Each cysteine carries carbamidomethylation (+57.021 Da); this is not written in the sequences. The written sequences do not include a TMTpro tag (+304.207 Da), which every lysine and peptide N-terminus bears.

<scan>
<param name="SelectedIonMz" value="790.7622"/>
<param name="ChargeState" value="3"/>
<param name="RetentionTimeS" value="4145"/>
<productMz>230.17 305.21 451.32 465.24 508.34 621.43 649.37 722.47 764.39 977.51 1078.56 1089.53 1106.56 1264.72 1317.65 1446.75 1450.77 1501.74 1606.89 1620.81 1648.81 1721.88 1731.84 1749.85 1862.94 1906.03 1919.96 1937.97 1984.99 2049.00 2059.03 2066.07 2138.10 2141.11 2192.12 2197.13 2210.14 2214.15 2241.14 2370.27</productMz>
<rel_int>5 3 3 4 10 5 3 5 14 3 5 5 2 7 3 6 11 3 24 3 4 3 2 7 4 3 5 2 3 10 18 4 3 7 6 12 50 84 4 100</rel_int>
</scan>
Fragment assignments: y1 451.32 | y2 508.34 | y3 621.43 | y4 722.47 | y10 1264.72 | y13 1606.89 | y16 1906.03 | b1 465.24 | b3 649.37 | b4 764.39 | b6 977.51 | b7 1106.56 | b10 1317.65 | b12 1501.74 | b13 1648.81 | b14 1749.85 | b15 1862.94 | b16 1919.96 | b7-17 1089.53 | b14-18 1731.84 | a7 1078.56 | a13 1620.81 | precursor 2370.27 | cleaved tag 305.21
ID: CLADGREPGGPSFTIGK, 99%
PTMs: only the fixed ones
Chemical formula: C91[13C]14H170N24[15N]4O31S
Monoisotopic mass: 2369.2659 Da
Error: -0.5 ppm
Share of listed intensity explained: 50%
Cleavages seen: 11 of 16
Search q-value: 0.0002
Source protein: Glutamate receptor ionotropic, NMDA 2B (Grin2b, Q00960)
Location: 588-604
Neutral mass: 2369.265 Da
Stretches of unproven order: L2-A3, G5-R6, P8-G10, P11-S12

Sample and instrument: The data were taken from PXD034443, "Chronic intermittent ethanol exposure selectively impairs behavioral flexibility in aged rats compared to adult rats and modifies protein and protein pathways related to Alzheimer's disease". The origin of the sample is Rattus norvegicus. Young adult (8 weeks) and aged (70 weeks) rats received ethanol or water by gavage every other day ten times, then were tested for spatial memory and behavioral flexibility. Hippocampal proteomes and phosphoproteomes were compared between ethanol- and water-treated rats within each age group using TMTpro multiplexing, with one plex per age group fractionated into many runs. Conditions of this sample: material: hippocampus; time: young adult (8 weeks old at start); tmt mix: ethanol gavage and water gavage rats; fraction: 6. Peptides were generated by digestion with trypsin. Note that the instrument was Q Exactive HF.